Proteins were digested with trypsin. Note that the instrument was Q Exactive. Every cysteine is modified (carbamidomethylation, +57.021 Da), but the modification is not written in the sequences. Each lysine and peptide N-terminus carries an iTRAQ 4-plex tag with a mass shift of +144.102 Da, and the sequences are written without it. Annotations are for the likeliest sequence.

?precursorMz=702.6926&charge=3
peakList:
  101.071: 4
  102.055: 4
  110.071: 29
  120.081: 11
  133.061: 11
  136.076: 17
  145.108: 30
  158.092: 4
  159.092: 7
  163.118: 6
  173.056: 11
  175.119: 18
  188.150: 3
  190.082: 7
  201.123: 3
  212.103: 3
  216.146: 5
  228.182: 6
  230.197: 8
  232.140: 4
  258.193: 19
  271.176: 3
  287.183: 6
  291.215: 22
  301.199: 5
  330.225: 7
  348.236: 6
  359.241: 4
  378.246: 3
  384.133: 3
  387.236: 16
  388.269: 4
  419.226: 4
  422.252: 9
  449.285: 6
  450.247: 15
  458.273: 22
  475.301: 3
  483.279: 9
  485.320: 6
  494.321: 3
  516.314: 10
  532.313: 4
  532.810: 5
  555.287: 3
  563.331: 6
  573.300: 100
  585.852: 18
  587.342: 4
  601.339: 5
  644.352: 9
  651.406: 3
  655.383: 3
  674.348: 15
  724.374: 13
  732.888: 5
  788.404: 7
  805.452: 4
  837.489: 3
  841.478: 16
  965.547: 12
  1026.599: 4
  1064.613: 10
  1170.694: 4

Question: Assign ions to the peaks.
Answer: 133.06 = y1 +N, 190.08 = y2 +G, 651.41 = b3 +KAY, 837.49 = b4 +W, 965.55 = b5 +Q, 483.28 = b5 2+, 1064.61 = b6 +V, 532.81 = b6 2+, 601.34 = b7 2+ +H, 724.37 = b9 2+ +MD, 788.40 = b10 2+ +Q, 173.06 = y2-NH3, 384.13 = int(HMD), 101.07 = immonium Q, 102.06 = immonium E, 110.07 = immonium H, 136.08 = immonium Y, 159.09 = immonium W, 145.11 = cleaved tag

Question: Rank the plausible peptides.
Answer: KAYWQVHMDQLEVGN - 0.99

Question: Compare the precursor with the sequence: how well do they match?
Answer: The calculated m/z is 702.6942, so the error is -2.3 ppm.

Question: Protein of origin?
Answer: Cathepsin D (Ctsd, P18242), residues 265 to 279; the same sequence is also encoded elsewhere (other genes: 1).

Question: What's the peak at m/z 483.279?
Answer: m/z 483.279, ion b5 2+, the first 5 residues (KAYWQ), charge 2+.